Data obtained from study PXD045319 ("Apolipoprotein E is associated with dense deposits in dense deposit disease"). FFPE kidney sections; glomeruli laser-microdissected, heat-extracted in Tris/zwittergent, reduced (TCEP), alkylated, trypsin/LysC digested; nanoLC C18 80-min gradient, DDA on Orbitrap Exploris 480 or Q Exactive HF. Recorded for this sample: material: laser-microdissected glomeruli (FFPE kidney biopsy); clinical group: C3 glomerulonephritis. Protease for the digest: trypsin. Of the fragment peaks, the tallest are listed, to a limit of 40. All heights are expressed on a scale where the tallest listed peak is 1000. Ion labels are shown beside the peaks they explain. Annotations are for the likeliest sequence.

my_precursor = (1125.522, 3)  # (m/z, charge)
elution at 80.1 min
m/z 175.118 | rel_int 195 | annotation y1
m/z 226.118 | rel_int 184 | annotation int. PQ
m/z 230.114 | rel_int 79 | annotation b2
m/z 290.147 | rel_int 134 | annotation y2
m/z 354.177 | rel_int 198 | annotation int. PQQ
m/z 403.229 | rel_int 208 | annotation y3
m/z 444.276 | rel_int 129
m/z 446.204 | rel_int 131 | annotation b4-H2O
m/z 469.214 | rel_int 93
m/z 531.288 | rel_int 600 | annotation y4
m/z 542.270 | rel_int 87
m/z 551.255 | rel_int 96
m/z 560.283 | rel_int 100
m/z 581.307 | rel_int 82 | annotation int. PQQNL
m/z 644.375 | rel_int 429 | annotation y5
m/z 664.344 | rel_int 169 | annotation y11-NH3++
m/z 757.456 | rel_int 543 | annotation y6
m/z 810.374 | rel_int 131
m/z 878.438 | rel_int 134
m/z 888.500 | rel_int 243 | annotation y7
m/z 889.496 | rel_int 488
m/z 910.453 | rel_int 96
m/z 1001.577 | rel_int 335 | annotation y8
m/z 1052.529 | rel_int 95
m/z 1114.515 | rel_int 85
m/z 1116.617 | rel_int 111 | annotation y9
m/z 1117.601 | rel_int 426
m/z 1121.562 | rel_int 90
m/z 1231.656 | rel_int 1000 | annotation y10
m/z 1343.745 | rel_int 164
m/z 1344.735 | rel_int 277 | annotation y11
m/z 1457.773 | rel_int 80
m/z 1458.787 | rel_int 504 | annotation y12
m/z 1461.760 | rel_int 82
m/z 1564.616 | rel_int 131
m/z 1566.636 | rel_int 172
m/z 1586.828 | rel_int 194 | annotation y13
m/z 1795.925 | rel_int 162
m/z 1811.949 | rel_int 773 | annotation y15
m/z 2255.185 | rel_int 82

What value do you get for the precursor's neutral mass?
Result 3373.544 Da; calc: (m/z − 1.00728) × 3.

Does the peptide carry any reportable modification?
Yes. Modification list: oxidation on M8 and deamidation on N20.

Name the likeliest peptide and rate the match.
QTFSISSM[Oxidation]SENGYDPQQNLN[Deamidated]DLMLLQLDR
Probability: 85%
Other possibilities: something unlisted 15%

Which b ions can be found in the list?
b2.